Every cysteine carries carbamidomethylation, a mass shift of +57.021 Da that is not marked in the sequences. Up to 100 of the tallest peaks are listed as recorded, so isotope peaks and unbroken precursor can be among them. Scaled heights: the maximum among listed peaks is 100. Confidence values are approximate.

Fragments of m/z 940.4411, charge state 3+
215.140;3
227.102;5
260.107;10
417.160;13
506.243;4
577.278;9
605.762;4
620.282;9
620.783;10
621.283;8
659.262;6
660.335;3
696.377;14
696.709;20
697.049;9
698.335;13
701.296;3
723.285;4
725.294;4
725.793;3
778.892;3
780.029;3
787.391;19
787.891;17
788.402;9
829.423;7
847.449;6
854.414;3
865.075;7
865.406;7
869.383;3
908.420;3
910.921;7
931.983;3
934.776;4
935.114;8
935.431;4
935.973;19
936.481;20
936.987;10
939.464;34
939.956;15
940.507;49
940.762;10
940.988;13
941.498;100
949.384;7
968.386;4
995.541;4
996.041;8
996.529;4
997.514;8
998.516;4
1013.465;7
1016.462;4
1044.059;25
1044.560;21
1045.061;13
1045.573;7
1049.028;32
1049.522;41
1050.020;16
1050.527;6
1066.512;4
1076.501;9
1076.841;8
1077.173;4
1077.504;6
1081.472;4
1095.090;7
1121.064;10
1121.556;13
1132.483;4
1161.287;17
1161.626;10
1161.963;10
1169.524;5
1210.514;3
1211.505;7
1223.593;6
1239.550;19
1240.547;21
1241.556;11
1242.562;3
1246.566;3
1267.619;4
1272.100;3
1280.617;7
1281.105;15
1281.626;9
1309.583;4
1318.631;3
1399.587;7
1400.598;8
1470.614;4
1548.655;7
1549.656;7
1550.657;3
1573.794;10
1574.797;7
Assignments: 829.423 [y8] | 997.514 [y10] | 1318.631 [y13] | 1573.794 [y16] | 787.391 [y16^2+] | 935.973 [y19^2+] | 1049.028 [y21^2+] | 1121.064 [y23^2+] | 1280.617 [y26^2+] | 260.107 [b2] | 723.285 [b7] | 949.384 [b9] | 1246.566 [b12] | 1400.598 [b14] | 1066.512 [y11-H2O] | 778.892 [y16-NH3^2+] | 1272.100 [y26-NH3^2+] | 934.776 [p-NH3^3+] | 577.278 [PGTPHS internal] | 787.891 [y16^2+ isotope] | 935.114 [p-NH3^3+ isotope] | 936.481 [y19^2+ isotope] | 936.987 [y19^2+ 2nd isotope] | 998.516 [y10 isotope] | 1049.522 [y21^2+ isotope] | 1050.020 [y21^2+ 2nd isotope] | 1050.527 [y21^2+ 3rd isotope] | 1121.556 [y23^2+ isotope] | 1574.797 [y16 isotope]
Likeliest peptide: MQN[Deamidated]GFGSPEPSLPGTPHSPAPPSGGTWK [strong]
Calculated mass: 2818.3021 Da | Precursor mass error: -0.2 ppm | Share of listed intensity explained: 30% | Cleavages seen: 9 of 27 | Protein's organism: Homo sapiens | Measured neutral mass: 2818.301 Da

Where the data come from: The analysed material came from Homo sapiens. Sample conditions: strain: U2OS; treatment: hydroxyurea; time: 2 h; extract: His10-SUMO-2 conjugate purification (denaturing). Digestion of the proteins employed trypsin. How were the ions fragmented? By HCD.